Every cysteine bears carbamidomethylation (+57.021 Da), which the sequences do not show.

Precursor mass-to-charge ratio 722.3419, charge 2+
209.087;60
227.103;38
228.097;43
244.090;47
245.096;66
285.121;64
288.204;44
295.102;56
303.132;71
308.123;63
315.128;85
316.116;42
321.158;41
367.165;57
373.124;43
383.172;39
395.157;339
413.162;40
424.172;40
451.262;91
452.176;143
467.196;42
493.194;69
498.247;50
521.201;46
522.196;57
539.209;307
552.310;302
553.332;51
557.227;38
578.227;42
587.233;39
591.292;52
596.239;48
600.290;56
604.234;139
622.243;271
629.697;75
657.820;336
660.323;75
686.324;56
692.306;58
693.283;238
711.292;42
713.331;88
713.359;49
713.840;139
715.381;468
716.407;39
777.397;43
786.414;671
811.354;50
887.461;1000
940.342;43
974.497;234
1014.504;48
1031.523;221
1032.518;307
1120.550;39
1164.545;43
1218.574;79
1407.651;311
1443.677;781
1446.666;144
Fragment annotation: y2+ = 288.204; y3+ = 451.262; y4+ = 552.310; y5+ = 715.381; y6+ = 786.414; y7+ = 887.461; y8+ = 974.497; y9+ = 1031.523; y12++ = 657.820; b2+ = 227.103; b4+ = 413.162; b6+ = 557.227; y9-NH3+ = 1014.504; y11-H2O++ = 600.290; b4-H2O+ = 395.157; b5-H2O+ = 452.176; b6-H2O+ = 539.209; b8-H2O+ = 711.292; parent-H2O++ = 713.331; parent-NH3++ = 713.840; parent+ = 1443.677
Best hit: EPGEGSTAYTYIR
Conf.: 0.99
Formula: C63H94N16O23
Precursor mass error: +1.0 ppm
Intensity explained: 62%
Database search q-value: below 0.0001
Order not fixed by the main ion series: G3-E4, I12-R13

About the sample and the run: The biological source of the sample is Flavobacterium johnsoniae. Recorded for this sample: medium: CYE medium. The protein sample was treated with trypsin for digestion. Instrument = timsTOF Pro.